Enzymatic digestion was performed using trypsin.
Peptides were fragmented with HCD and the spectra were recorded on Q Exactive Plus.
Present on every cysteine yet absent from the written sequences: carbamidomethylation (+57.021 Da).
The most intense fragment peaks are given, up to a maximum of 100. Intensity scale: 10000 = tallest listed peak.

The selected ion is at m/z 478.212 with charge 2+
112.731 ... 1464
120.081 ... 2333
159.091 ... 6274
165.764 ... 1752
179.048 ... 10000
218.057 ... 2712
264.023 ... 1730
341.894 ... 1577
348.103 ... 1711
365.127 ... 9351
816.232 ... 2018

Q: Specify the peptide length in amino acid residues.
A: 7 amino acid residues.

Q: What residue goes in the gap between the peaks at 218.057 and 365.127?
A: Between the peaks lies a gap of 147.070, matching phenylalanine (F), for which the residue mass is 147.068.

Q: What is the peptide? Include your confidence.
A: CGFLLWC
Confidence: high, 85%
Also possible: something unlisted, very low, 15%

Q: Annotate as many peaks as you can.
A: 120.081 [immonium F]; 159.091 [immonium W]; 179.048 [y1]; 218.057 [b2]; 365.127 [b3]

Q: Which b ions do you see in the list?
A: b2 and b3.

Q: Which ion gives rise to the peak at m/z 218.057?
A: The peak at m/z 218.057 is the ion b2, which here means the first 2 residues (CG), charge 1+.

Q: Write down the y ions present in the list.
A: y1.